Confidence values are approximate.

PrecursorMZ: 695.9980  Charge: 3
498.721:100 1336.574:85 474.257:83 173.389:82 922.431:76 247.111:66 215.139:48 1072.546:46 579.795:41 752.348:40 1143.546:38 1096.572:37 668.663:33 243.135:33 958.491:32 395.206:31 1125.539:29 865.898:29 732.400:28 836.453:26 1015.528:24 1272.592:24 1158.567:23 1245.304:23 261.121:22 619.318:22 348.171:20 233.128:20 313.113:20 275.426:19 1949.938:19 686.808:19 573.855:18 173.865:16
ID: EILSGHLPEGGPM(ox)YDPETK (high, 90%)
PTMs: oxidation on M13; Monoisotopic mass: 2084.9725 Da; Mass error: -0.1 ppm; Source protein: GTPase Era (era, A0A0D8FRS9); Position in protein: 157-175; Neutral mass: 2084.972 Da; Order taken from the database: E1-I2, S4-L7, P8-G11, P12-M13, Y14-D15, P16-K19
Peak assignments: 215.139 (a_2), 243.135 (b_2), 395.206 (LSGH internal), 474.257 (y_4), 498.721 (y_8(2+)), 619.318 (b_6-H2O), 732.400 (b_7-H2O), 752.348 (y_6), 865.898 (y_16(2+)), 922.431 (y_17(2+)), 1015.528 (b_10-H2O), 1072.546 (b_11-H2O), 1336.574 (y_12)

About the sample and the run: The material is from Ferrimicrobium acidiphilum DSM 19497. Conditions of this sample: run type: fraction series; strain: DSM 19497; material: cells; fraction: basic reverse phase fraction 07. Cleavage enzyme: trypsin. Tandem mass spectra were obtained on Orbitrap Fusion by means of HCD fragmentation.